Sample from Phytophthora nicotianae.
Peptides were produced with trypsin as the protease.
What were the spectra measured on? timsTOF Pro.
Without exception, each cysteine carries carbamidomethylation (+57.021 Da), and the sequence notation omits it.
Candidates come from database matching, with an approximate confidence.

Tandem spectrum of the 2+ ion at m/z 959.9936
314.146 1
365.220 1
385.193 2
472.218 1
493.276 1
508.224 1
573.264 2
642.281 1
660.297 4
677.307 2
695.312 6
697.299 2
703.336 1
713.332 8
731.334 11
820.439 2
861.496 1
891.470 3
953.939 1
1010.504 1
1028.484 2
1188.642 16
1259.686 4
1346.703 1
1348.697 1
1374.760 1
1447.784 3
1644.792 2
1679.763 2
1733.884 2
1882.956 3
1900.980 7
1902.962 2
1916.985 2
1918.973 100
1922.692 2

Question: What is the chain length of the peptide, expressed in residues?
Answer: It contains 19 residues.

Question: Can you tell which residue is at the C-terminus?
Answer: Lysine [K].

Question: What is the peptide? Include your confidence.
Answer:
#1 GQQASTSAPSLAQQAQFAK (confidence 99%)

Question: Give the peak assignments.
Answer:
- 314.146: b(3)
- 365.220: y(3)
- 472.218: b(5)
- 493.276: y(4)
- 573.264: b(6)
- 642.281: b(7)-H2O
- 660.297: b(7)
- 703.336: a(8)
- 713.332: b(8)-H2O
- 731.334: b(8)
- 820.439: y(7)
- 891.470: y(8)
- 1010.504: b(11)-H2O
- 1188.642: y(11)
- 1259.686: y(12)
- 1346.703: y(13)
- 1733.884: y(17)
- 1918.973: precursor

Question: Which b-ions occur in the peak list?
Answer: b3, b5, b6, b7 and b8.